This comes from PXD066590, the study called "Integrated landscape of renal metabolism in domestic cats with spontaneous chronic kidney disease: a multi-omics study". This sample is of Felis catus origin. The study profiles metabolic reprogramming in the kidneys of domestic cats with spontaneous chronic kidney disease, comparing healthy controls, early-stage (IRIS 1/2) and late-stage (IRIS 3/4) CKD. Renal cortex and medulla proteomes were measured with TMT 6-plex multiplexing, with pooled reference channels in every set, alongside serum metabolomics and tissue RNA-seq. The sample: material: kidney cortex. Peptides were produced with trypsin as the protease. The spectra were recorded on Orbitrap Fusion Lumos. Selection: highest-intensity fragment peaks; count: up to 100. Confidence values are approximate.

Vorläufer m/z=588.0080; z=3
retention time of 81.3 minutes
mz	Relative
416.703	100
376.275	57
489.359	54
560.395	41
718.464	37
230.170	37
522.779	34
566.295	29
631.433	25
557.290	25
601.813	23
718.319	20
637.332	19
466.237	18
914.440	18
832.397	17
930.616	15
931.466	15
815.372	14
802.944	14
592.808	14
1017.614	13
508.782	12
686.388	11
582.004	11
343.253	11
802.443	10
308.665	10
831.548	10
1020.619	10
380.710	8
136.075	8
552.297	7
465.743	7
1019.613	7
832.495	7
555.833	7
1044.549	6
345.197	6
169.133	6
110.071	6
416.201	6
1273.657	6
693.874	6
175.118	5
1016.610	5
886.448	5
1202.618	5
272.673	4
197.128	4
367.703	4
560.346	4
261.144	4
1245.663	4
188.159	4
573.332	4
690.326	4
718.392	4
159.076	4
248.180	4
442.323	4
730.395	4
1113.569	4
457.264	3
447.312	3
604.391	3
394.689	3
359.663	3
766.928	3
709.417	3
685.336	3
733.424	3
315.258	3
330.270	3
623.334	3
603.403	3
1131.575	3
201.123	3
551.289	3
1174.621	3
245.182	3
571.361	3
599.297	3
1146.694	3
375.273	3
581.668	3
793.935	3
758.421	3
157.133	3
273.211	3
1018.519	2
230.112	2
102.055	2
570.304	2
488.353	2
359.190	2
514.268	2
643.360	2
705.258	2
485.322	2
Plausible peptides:
#1 [TMT6plex]-DRDTDVLSAALK[TMT6plex]: 0.99
Mods: a TMT 6/10/11-plex tag on the N-terminus and a TMT 6/10/11-plex tag on K12
Formula: C70[13C]8H134N18[15N]2O25
Theoretical neutral mass: 1761.0038 Da
Error: -0.9 ppm
Backbone bonds with an ion: 10 of 11
Source protein: Coiled-coil domain containing 51 (CCDC51, A0ABI8ALV5)
Organism: Felis catus
Observed mass: 1761.002 Da
Assignments: 159.076 int. SA, 201.123 int. LS, 230.112 int. SAA, 230.170 intact tag, 245.182 y2++, 308.665 b3++, 345.197 b1, 359.190 b4++, 376.275 y1, 416.703 b5++, 466.237 b6++, 489.359 y2, 514.268 b7-NH3++, 522.779 b7++, 557.290 b8-H2O++, 560.395 y3, 566.295 b8++, 582.004 precursor-H2O+++, 592.808 b9-H2O++, 599.297 b3-NH3, 601.813 b9++, 631.433 y4, 637.332 b10++, 693.874 b11++, 709.417 y11++, 718.464 y5, 815.372 b5-NH3, 831.548 y6, 832.397 b5, 914.440 b6-NH3, 930.616 y7, 931.466 b6, 1044.549 b7, 1113.569 b8-H2O, 1131.575 b8, 1146.694 y9, 1174.621 a9, 1202.618 b9, 1245.663 a10, 1273.657 b10